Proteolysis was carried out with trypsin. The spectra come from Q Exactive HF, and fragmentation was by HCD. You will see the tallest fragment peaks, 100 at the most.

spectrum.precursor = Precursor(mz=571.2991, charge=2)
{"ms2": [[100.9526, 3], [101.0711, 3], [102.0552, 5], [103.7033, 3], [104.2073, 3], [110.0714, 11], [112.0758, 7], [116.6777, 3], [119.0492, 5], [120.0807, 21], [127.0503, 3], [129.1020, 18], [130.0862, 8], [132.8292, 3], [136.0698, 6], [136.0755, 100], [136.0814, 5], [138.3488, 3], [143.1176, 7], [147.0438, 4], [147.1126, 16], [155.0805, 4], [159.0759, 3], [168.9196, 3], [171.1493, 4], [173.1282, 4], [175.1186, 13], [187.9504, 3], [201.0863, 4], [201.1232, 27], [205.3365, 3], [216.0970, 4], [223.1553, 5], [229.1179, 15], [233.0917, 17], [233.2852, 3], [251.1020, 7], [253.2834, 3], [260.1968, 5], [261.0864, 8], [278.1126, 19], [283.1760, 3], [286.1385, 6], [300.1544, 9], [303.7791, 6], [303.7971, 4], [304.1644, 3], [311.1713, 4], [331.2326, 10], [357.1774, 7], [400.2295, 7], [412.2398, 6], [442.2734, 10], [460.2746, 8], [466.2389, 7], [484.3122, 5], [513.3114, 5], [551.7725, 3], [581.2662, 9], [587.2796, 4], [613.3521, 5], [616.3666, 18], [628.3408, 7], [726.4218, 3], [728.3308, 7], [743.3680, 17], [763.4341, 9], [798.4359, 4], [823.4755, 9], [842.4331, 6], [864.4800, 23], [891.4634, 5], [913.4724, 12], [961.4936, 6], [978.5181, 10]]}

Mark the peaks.
y1 147.1126; y2 260.1968; y3 331.2326; y4 460.2746; y5 616.3666; y6 763.4341; y7 864.4800; y8 978.5181; b2 278.1126; y1-H2O 129.1020; y1-NH3 130.0862; y8-NH3 961.4936; b2-NH3 261.0864; int. EA 201.0863; int. NT 216.0970; int. K[+27.9949]E 286.1385; int. FK[+27.9949] 304.1644; int. K[+27.9949]EA 357.1774; imm(E) 102.0552; imm(F) 120.0807; imm(Y) 136.0755

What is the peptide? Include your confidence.
YNTFK[+27.9949]EALK
Confidence in the match: fairly high